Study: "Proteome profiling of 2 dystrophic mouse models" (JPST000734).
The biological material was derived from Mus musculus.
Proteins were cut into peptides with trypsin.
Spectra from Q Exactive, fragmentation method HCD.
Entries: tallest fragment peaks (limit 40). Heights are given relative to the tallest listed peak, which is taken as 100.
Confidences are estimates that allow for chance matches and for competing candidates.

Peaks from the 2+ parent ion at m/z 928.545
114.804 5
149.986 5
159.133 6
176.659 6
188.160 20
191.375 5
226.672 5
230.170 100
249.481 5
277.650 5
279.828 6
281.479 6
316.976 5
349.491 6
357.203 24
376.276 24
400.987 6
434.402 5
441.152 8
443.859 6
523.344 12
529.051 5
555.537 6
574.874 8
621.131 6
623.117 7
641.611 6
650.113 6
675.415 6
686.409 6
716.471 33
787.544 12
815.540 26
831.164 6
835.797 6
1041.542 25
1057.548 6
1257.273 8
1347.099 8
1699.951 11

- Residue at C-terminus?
  Lysine, i.e. K.

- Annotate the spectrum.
  y1 +K[+229.1629] = 376.28, y2 +F = 523.34, y3 +Y = 686.41, y6 +PEE = 1041.54, b2 +[+229.1629]-EK[+229.1629] = 716.47, b3 +V = 815.54, a3 = 787.54, cleaved tag = 230.17

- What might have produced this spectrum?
  [+229.1629]-EK[+229.1629]VPEEYFK[+229.1629]
Posterior probability: 98%